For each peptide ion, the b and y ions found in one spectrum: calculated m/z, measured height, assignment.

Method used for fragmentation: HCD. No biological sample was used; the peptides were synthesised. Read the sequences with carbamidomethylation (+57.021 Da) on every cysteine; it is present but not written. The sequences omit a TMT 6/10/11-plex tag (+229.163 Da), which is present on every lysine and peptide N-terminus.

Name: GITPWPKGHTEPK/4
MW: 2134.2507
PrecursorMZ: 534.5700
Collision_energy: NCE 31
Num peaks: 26
237.168 18 y2(2+)
376.276 21 y1
400.276 8 b2
420.742 3 y5(2+)
451.275 15 y8(3+)
473.328 100 y2
478.287 18 b9(3+)
501.323 49 b3
511.970 26 b10(3+)
513.301 10 y9(3+)
545.652 10 y10(3+)
554.984 41 b11(3+)
579.335 3 y11(3+)
587.335 5 b12(3+)
602.371 15 y3
619.887 18 b7(2+)
627.882 8 y7(2+)
648.397 23 b8(2+)
676.409 64 y8(2+)
703.419 28 y4
716.927 13 b9(2+)
769.448 5 y9(2+)
784.456 21 b5
817.975 3 y10(2+)
831.972 5 b11(2+)
897.499 3 y6

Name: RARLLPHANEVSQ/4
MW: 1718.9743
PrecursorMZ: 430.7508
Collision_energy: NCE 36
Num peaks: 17
147.076 32 y1
234.108 16 y2
280.531 1 b5(3+)
307.208 3 b3(2+)
312.882 13 b6(3+)
358.568 68 b7(3+)
363.750 2 b4(2+)
382.247 28 b8(3+)
386.271 1 b1
420.261 100 b9(3+)
463.276 54 b10(3+)
468.819 12 b6(2+)
496.298 3 b11(3+)
537.348 27 b7(2+)
572.867 9 b8(2+)
629.888 15 b9(2+)
694.410 16 b10(2+)

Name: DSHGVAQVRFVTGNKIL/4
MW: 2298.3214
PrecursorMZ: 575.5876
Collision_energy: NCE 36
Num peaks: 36
132.102 11 y1
245.186 6 y2
285.148 74 b3(2+)
313.658 100 b4(2+)
345.197 28 b1
363.193 26 b5(2+)
393.886 4 b9(3+)
398.711 16 b6(2+)
432.229 27 b2
442.909 5 b10(3+)
462.740 11 b7(2+)
475.932 5 b11(3+)
512.275 3 b8(2+)
528.621 4 b13(3+)
566.636 7 b14(3+)
569.288 11 b3
590.325 3 b9(2+)
602.444 7 y3
623.374 8 y15(3+)
626.310 19 b4
638.901 4 y9(2+)
652.384 6 y16(3+)
663.859 5 b10(2+)
685.721 92 b15(3+)
688.435 12 y10(2+)
713.394 11 b11(2+)
723.416 12 b16(3+)
725.378 3 b5
752.464 24 y11(2+)
773.508 8 y5
787.983 74 y12(2+)
792.428 9 b13(2+)
837.517 14 y13(2+)
849.450 8 b14(2+)
866.028 38 y14(2+)
874.556 5 y6

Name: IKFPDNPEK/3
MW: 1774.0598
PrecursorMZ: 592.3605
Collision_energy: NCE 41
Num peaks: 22
301.689 9 y3(2+)
343.254 41 b1
350.760 51 b2(2+)
376.276 77 y1
424.294 37 b3(2+)
464.750 2 y6(2+)
472.820 3 b4(2+)
505.318 39 y2
530.334 100 b5(2+)
587.355 25 b6(2+)
602.371 98 y3
635.882 3 b7(2+)
700.403 6 b8(2+)
700.512 21 b2
716.414 55 y4
716.914 8 y8(2+)
831.441 12 y5
847.581 11 b3
928.494 35 y6
1059.660 9 b5
1075.562 9 y7
1173.703 6 b6

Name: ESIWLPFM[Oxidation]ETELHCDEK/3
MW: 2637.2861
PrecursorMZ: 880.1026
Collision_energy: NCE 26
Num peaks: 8
376.276 20 y1
459.221 40 y5(2+)
745.408 20 b4
780.376 60 y4
858.492 100 b5
890.908 40 y12(2+)
917.435 40 y5
929.966 20 b13(2+)

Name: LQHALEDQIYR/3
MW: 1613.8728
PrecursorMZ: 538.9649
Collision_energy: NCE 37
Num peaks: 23
175.119 17 y1
304.690 91 b3(2+)
338.182 7 y2
340.208 38 b4(2+)
343.254 18 b1
396.750 5 b5(2+)
451.266 5 y3
461.271 4 b6(2+)
471.313 100 b2
518.785 7 b7(2+)
572.791 1 y9(2+)
579.325 27 y4
582.814 3 b8(2+)
608.372 18 b3
679.409 7 b4
694.352 20 y5
792.493 1 b5
823.394 40 y6
921.536 2 b6
936.479 42 y7
1007.516 20 y8
1036.562 1 b7
1144.575 2 y9

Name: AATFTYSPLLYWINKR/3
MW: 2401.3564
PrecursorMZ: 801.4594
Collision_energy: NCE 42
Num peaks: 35
175.119 45 y1
266.692 5 y2(2+)
301.207 82 b1
323.714 4 y3(2+)
372.244 73 b2
380.256 7 y4(2+)
473.292 100 b3
532.377 9 y2
554.827 12 y6(2+)
611.369 9 y7(2+)
620.361 84 b4
646.420 18 y3
667.911 2 y8(2+)
716.437 24 y9(2+)
721.408 96 b5
759.504 21 y4
759.953 10 y10(2+)
841.485 5 y11(2+)
884.472 31 b6
892.009 5 y12(2+)
945.583 33 y5
965.543 3 y13(2+)
971.504 55 b7
1016.067 2 y14(2+)
1051.585 2 y15(2+)
1108.646 35 y6
1114.630 3 b15(2+)
1181.640 10 b9
1221.731 16 y7
1294.724 4 b10
1334.815 7 y8
1431.867 22 y9
1518.899 12 y10
1681.963 5 y11
1783.010 2 y12

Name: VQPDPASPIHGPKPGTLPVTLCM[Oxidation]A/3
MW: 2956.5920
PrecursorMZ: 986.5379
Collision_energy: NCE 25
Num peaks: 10
237.090 33 y2
397.121 100 y3
636.351 33 b10(2+)
807.374 67 y7
892.017 67 b13(2+)
924.499 33 b7
1076.120 100 b17(2+)
1174.181 67 b19(2+)
1224.704 33 b20(2+)
1281.246 67 b21(2+)

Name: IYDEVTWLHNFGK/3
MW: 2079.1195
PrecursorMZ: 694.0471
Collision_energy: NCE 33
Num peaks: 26
343.254 11 b1
376.276 12 y1
416.237 100 y5(2+)
433.297 57 y2
472.779 17 y6(2+)
506.318 4 b2
565.819 9 y7(2+)
580.366 76 y3
616.343 6 y8(2+)
621.345 19 b3
665.877 6 y9(2+)
730.398 5 y10(2+)
750.387 20 b4
750.888 35 b10(2+)
787.912 1 y11(2+)
824.422 8 b11(2+)
831.467 54 y5
849.456 24 b5
852.933 2 b12(2+)
869.444 4 y12(2+)
944.552 9 y6
950.503 46 b6
1130.631 2 y7
1136.583 18 b7
1231.678 1 y8
1249.667 23 b8

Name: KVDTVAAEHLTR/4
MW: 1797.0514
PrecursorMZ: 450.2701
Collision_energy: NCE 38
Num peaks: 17
175.119 90 y1
263.658 43 y4(2+)
276.167 26 y2
294.218 9 b1(2+)
343.752 7 b2(2+)
389.251 67 y3
399.217 3 y7(2+)
401.265 100 b3(2+)
451.789 98 b4(2+)
501.323 89 b5(2+)
526.310 57 y4
536.842 99 b6(2+)
572.361 50 b7(2+)
636.882 20 b8(2+)
655.352 18 y5
726.389 21 y6
797.426 18 y7

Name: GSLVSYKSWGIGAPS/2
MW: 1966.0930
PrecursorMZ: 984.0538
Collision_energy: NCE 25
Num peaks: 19
203.103 8 y2
444.245 1 y5
487.308 4 b3
501.267 2 y6
586.376 7 b4
597.368 4 b7(2+)
640.884 2 b8(2+)
673.408 2 b5
733.924 9 b9(2+)
762.435 9 b10(2+)
774.378 1 y8
818.977 30 b11(2+)
836.472 2 b6
847.488 18 b12(2+)
883.006 100 b13(2+)
931.532 3 b14(2+)
1131.636 2 y9
1193.729 2 b7
1381.731 2 y11

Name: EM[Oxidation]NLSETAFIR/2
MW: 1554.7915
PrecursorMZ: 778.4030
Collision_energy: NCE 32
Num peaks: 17
175.119 100 y1
288.203 9 y2
359.213 67 b1
435.271 13 y3
506.309 12 y4
607.356 58 y5
620.291 12 b3
733.375 26 b4
736.399 11 y6
820.407 13 b5
823.431 30 y7
936.515 24 y8
949.450 17 b6
1050.558 41 y9
1121.535 29 b8
1268.603 16 b9
1381.687 10 b10

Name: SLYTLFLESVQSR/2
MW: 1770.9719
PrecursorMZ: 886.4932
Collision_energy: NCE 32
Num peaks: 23
175.119 45 y1
262.151 11 y2
317.202 85 b1
390.210 15 y3
430.286 100 b2
489.278 17 y4
576.310 93 y5
593.350 88 b3
694.397 70 b4
705.353 37 y6
807.481 91 b5
818.437 48 y7
954.550 88 b6
965.505 88 y8
1067.634 42 b7
1078.589 56 y9
1179.637 84 y10
1196.676 63 b8
1283.708 24 b9
1342.700 84 y11
1382.777 5 b10
1455.784 49 y12
1597.867 16 b12